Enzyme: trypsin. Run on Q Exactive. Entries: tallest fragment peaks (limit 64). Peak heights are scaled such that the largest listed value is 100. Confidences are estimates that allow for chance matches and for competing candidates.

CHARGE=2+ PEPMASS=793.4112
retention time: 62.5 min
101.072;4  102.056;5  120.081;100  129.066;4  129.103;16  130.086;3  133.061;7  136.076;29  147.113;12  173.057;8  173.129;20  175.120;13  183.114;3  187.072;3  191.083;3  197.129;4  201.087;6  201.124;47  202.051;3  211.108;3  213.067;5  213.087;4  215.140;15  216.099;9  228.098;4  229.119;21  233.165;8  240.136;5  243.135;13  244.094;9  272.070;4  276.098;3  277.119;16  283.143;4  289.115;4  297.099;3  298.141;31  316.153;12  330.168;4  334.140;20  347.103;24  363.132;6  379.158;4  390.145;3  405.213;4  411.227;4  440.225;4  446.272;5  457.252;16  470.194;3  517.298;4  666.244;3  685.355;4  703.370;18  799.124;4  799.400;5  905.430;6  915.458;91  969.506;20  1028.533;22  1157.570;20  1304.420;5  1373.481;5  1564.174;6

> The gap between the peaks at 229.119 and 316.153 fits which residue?
A difference of 87.034 is observed; it matches serine (S), residue mass 87.032.

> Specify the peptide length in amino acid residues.
14 residues long.

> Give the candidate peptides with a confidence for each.
DLSIELPDQELGTR
Estimated probability: 0.99
Lower-ranked matches: none close

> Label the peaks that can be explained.
101.072 = immonium Q; 102.056 = immonium E; 175.120 = y1; 201.124 = a2; 211.108 = b2-18; 229.119 = b2; 298.141 = b3-18; 316.153 = b3; 330.168 = SIE internal; 411.227 = b4-18; 446.272 = y4; 685.355 = y6-18; 703.370 = y6; 915.458 = y8; 1028.533 = y9; 1157.570 = y10

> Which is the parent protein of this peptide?
Tetratricopeptide repeat protein (HMPREF9195_00685, A0AA87NRW8, Treponema medium), residues 1099 to 1112.

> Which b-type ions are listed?
b2 and b3.

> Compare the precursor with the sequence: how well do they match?
Taking 793.4070 as the calculated m/z, the error equals +5.3 ppm.